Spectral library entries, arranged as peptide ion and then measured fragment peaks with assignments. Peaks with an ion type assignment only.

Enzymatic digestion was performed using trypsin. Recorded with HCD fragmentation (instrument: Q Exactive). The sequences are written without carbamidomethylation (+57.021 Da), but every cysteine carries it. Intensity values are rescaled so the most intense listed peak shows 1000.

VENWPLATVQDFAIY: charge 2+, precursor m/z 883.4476
1253.62 <187> [b11]
1010.53 <57> [b9]
992.53 <114> [b9-18]
911.46 <166> [b8]
810.41 <266> [b7]
793.39 <104> [b7-17]
782.42 <52> [a7]
739.38 <106> [b6]
626.29 <123> [b5]
610.36 <117> [internal PLATVQ]
529.24 <259> [b4]
501.25 <296> [a4]
482.30 <101> [internal PLATV]
462.20 <56> [internal QDFA]
447.23 <50> [internal DFAI]
444.21 <250> [internal TVQD]
430.17 <40> [internal ENW]
391.16 <187> [internal QDF]
383.23 <103> [internal PLAT]
343.16 <1000> [b3]
334.14 <249> [internal DFA]
301.13 <97> [internal NW]
295.17 <398> [y2]
282.18 <235> [internal PLA]
273.13 <269> [internal NW-28]
263.10 <221> [internal DF]
244.09 <398> [internal EN]
235.11 <139> [internal DF-28]
229.12 <567> [b2]
228.13 <116> [internal VQ]
226.08 <108> [internal EN-18]
219.11 <99> [internal FA]
211.14 <141> [internal PL]
201.12 <300> [a2]
185.13 <92> [internal LA]
183.15 <127> [internal PL-28]
182.08 <176> [y1]
159.09 <217> [W immonium]
157.13 <166> [internal LA-28]
136.08 <201> [Y immonium]
Probability correct: 0.99

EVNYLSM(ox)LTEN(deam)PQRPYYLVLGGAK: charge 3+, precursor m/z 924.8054
1461.82 <204> [y13]
1272.65 <145> [y22^2]
1240.65 <124> [y22-64^2]
1215.63 <142> [y21^2]
1183.63 <142> [y21-64^2]
1134.09 <425> [y20^2]
1102.09 <386> [y20-64^2]
1080.61 <173> [y10]
1077.55 <850> [y19^2]
1045.55 <812> [y19-64^2]
1034.04 <202> [y18^2]
1002.04 <152> [y18-64^2]
960.52 <383> [y17^2]
903.98 <421> [y16^2]
853.45 <168> [y15^2]
788.93 <215> [y14^2]
731.91 <587> [y13^2+i]
731.41 <513> [y13^2]
544.35 <166> [y6]
506.23 <220> [b4]
488.21 <280> [b4-18]
478.23 <213> [a4]
445.28 <503> [y5]
391.20 <172> [internal NYL]
348.16 <139> [internal LSM(ox)]
343.16 <662> [b3]
332.19 <609> [y4]
326.13 <159> [b3-17]
325.15 <1000> [b3-18]
278.11 <234> [internal NY]
275.17 <222> [y3]
250.12 <443> [internal NY-28]
235.07 <119> [internal SM(ox)]
229.12 <307> [b2]
218.15 <143> [y2]
213.09 <426> [internal N(deam)P]
211.11 <414> [b2-18]
201.12 <846> [a2]
Probability correct: 0.98